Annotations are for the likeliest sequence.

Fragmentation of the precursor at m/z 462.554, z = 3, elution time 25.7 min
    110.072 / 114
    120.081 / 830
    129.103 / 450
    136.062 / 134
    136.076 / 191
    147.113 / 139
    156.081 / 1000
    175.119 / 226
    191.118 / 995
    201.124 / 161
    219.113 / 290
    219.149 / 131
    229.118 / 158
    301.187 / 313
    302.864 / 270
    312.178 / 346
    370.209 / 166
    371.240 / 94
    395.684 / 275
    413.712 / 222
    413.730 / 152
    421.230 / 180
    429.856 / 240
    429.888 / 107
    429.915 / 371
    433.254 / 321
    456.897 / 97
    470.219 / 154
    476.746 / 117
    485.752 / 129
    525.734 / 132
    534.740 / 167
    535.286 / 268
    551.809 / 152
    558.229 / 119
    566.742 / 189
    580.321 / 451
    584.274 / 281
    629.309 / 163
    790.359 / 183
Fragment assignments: 147.113 y1, 301.187 y3, 470.219 y8 2+, 534.740 y9 2+, 584.274 y10 2+, 219.113 b2, 129.103 y1-H2O, 370.209 y4-H3PO4, 421.230 y8-H3PO4 2+, 485.752 y9-H3PO4 2+, 525.734 y9-H2O 2+, 535.286 y10-H3PO4 2+, 191.118 a2, 201.124 int(VE-CO), 229.118 int(VE), 120.081 imm F
Top hit: AFVESQQKS[+79.9663]PGK (95%)
Chemical formula: C57H93N16O22P | Calculated mass: 1384.6388 Da | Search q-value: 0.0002 | Species: Homo sapiens | Measured neutral mass: 1384.640 Da

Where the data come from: The biological material was derived from Homo sapiens. Cleavage enzyme: trypsin. For these measurements the instrument was Q Exactive HF and fragmentation was done by HCD.